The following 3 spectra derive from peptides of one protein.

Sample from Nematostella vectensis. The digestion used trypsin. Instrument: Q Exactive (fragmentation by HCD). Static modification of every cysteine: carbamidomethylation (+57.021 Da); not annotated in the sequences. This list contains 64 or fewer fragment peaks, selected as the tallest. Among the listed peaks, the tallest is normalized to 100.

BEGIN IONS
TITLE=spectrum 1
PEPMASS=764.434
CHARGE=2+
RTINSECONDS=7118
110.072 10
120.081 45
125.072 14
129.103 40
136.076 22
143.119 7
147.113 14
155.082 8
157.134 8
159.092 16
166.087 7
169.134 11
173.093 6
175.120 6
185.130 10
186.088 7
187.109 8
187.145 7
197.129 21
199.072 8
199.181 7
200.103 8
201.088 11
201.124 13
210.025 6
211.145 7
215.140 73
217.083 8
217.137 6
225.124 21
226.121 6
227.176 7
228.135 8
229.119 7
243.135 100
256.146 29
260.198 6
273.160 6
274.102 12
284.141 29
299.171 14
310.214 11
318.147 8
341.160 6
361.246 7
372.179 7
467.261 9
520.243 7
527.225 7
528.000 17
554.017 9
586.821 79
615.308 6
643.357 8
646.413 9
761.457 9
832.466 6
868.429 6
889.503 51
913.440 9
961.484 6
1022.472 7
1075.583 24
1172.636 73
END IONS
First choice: ELIPWGADATITLK - very strong, 99%
Annotation: b2 at 243.135 | y11++ at 586.821 | y11 at 1172.636 | a2 at 215.140 | y9 at 889.503 | y1-H2O at 129.103 | internal-PW at 284.141 | internal-PW-CO at 256.146 | y10 at 1075.583 | b2-H2O at 225.124 | imm. W at 159.092 | y1 at 147.113 | y6 at 646.413 | internal-AT-H2O at 155.082 | internal-IP at 211.145 | y3 at 361.246 | internal-LI at 227.176 | internal-PWGAD at 527.225 | internal-LI-CO at 199.181 | internal-PWG at 341.160 | internal-AT at 173.093 | y2 at 260.198

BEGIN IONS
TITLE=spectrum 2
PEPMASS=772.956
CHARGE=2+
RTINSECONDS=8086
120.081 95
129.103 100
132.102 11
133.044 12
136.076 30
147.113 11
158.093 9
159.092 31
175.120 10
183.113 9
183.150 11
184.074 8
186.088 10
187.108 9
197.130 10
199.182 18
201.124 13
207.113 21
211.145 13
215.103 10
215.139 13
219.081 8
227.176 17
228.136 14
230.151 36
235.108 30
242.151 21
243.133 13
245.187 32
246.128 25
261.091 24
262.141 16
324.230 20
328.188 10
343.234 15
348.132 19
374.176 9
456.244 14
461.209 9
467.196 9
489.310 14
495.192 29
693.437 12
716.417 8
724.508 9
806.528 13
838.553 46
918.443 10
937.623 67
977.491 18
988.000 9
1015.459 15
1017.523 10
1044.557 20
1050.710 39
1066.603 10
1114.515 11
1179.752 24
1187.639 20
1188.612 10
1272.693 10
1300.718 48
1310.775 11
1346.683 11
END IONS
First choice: FSMEIVNRPLLIL - very strong, 99%
Annotation: imm. F at 120.081 | y8 at 937.623 | b11 at 1300.718 | y7 at 838.553 | y9 at 1050.710 | y2 at 245.187 | b2 at 235.108 | b4 at 495.192 | y10 at 1179.752 | internal-ME at 261.091 | a2 at 207.113 | internal-PLL at 324.230 | b10 at 1187.639 | b8 at 977.491 | y2-H2O at 227.176 | internal-EIVN at 456.244 | internal-EI at 243.133 | internal-PL at 211.145 | internal-EI-CO at 215.139 | y1 at 132.102 | internal-PL-CO at 183.150 | a4 at 467.196 | internal-SMEI at 461.209 | internal-MEI at 374.176 | y6 at 724.508 | internal-SM at 219.081

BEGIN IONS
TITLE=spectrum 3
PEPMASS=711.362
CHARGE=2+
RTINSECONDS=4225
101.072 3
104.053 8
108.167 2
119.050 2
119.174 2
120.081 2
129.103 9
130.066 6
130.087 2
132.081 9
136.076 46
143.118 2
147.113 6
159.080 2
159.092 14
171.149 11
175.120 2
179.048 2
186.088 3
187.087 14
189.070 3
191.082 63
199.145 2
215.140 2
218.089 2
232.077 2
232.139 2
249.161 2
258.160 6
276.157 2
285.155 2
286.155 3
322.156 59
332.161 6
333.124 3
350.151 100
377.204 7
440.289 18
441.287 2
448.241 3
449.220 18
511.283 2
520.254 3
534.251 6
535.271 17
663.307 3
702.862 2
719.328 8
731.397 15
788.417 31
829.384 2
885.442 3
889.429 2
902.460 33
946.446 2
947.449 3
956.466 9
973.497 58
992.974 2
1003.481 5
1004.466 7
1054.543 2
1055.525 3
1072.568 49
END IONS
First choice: YWVANGPVSATEK - very strong, 99%
Annotation: b2 at 350.151 | a2 at 322.156 | y10 at 973.497 | y11 at 1072.568 | imm. Y at 136.076 | y9 at 902.460 | y8 at 788.417 | b3 at 449.220 | y5 at 535.271 | y7 at 731.397 | imm. W at 159.092 | y1-H2O at 129.103 | b9-H2O at 956.466 | y3 at 377.204 | internal-WV-CO at 258.160 | y1 at 147.113 | y4 at 448.241 | internal-AN at 186.088 | internal-WV at 286.155 | y9-NH3 at 885.442 | b4 at 520.254 | y2 at 276.157 | y1-NH3 at 130.087 | internal-VAN at 285.155

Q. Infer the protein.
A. Fascin (NEMVEDRAFT_v1g182068, A7RUD3).

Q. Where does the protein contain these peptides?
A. ELIPWGADATITLK (155-168), YWVANGPVSATEK (300-312), FSMEIVNRPLLIL (360-372).

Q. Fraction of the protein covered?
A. That is 40 of 488 residues, so 8%.